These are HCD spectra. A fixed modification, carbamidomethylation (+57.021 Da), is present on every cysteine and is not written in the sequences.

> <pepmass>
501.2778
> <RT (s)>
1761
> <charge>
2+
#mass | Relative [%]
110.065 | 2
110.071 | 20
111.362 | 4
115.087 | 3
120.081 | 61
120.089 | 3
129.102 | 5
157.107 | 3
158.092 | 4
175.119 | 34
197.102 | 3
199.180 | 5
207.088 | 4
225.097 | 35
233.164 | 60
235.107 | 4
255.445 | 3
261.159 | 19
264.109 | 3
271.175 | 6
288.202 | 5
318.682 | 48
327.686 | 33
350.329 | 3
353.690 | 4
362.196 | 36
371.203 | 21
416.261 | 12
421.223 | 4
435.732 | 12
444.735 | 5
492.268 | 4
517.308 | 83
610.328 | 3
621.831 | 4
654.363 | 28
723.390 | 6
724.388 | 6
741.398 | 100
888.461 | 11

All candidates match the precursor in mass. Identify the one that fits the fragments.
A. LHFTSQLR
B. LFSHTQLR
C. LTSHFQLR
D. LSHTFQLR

The answer is LFSHTQLR, option B. b and y ions matched to peaks: 5 for A, 11 for B, 5 for C and 5 for D.

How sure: near certain
Labelled peaks: 110.071 [imm H], 120.081 [imm F], 157.107 [y1-H2O], 158.092 [y1-NH3], 175.119 [y1], 197.102 [int(SH-CO)], 207.088 [int(SH-H2O)], 225.097 [int(SH)], 233.164 [a2], 235.107 [int(FS)], 261.159 [b2], 271.175 [y2-NH3], 288.202 [y2], 318.682 [y5-H2O²⁺], 327.686 [y5²⁺], 362.196 [y6-H2O²⁺], 371.203 [y6²⁺], 416.261 [y3], 435.732 [y7-H2O²⁺], 444.735 [y7²⁺], 492.268 [p-H2O²⁺], 517.308 [y4], 654.363 [y5], 723.390 [y6-H2O], 741.398 [y6], 888.461 [y7]